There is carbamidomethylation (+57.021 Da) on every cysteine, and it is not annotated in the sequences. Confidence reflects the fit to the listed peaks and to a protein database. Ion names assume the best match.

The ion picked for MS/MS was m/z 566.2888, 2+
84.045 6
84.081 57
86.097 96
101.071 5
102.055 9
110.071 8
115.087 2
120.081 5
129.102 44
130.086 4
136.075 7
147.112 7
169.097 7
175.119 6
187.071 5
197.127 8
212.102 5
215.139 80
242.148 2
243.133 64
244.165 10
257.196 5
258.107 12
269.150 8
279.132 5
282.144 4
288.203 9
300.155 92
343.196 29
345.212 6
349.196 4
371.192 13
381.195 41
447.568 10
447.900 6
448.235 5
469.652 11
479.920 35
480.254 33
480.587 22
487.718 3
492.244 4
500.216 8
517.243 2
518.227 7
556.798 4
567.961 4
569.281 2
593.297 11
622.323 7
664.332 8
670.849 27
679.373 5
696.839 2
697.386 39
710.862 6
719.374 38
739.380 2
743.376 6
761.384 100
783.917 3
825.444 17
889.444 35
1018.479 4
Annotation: 147.11 y1+ +K, 244.17 y2+ +P, 345.21 y3+ +T, 492.24 y4+ +M[Oxidation], 593.30 y5+ +T, 664.33 y6+ +A, 761.38 y7+ +P, 381.20 y7++, 889.44 y9+ +GA, 1018.48 y10+ +E, 243.13 b2+ +LE, 300.16 b3+ +G, 371.19 b4+ +A, 129.10 y1-H2O+, 130.09 y1-NH3+, 697.39 y7-CH4SO+, 743.38 y7-H2O+, 349.20 y7-CH4SO++, 825.44 y9-CH4SO+, 282.14 b3-H2O+, 622.32 b7-H2O+, 215.14 a2+, 343.20 a4+, 169.10 int. AP, 187.07 int. EG, 258.11 int. EGA, 518.23 int. PATM[Oxidation]T, 84.05 Imm-E-H2O, 84.08 Imm-K-NH3, 86.10 Imm-L/I, 102.06 Imm-E
Candidates, best first: {"LEGAPATM[Oxidation]TPK": 0.99}
Elemental formula: C48H82N12O17S
Precursor error: -1.0 ppm
Share of listed intensity explained: 73%
Backbone bonds with an ion: 10 of 10
Protein's organism: Homo sapiens
Residues the ladder does not order: none

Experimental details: Material from Homo sapiens was analysed. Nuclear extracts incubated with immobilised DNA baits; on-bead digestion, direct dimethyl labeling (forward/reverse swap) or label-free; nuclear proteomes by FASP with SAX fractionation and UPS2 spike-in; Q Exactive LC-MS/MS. Conditions of this sample: method: label-free. The protease used was trypsin. Fragmentation by HCD.